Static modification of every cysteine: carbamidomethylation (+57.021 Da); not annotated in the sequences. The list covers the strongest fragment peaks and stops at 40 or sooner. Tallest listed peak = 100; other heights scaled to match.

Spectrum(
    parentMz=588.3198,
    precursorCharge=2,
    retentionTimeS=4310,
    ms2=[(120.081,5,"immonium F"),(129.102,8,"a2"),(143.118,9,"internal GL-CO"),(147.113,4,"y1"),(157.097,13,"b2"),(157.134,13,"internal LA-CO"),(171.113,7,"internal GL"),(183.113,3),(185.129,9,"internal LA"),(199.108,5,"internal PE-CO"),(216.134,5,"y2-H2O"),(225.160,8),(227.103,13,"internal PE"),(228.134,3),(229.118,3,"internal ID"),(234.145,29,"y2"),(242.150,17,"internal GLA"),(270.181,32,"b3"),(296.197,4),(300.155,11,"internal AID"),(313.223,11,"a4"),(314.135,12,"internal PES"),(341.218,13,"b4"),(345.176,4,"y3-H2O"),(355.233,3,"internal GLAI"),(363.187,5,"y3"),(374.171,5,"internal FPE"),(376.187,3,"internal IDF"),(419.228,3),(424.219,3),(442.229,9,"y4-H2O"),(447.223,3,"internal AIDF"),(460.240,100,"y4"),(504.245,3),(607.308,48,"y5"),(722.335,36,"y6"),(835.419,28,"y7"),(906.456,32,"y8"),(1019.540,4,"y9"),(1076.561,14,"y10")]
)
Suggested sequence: VGLAIDFPESK
Certainty: 99%
Could also be: none found
Modified residues: none
Theoretical neutral mass: 1174.6234 Da
Precursor mass error: +1.4 ppm
Protein: Prolow-density lipoprotein receptor-related protein 1 (LRP1, Q07954)
Position in protein: 1745-1755
Taxon: Homo sapiens

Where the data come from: Taxon: Homo sapiens. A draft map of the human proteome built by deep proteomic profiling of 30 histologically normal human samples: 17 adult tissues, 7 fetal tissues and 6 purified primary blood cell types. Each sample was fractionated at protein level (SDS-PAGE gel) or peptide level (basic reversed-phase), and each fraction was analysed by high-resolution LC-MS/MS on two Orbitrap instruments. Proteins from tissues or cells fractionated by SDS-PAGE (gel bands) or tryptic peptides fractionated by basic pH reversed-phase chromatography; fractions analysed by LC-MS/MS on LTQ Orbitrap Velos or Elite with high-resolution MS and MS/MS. The sample: clinical group: histologically normal; time: fetal; material: placenta; extract: basic reversed-phase peptide fractionation; method: basic reversed-phase fractionation, LTQ Orbitrap Elite; fraction: 22. Tandem mass spectra were obtained by HCD.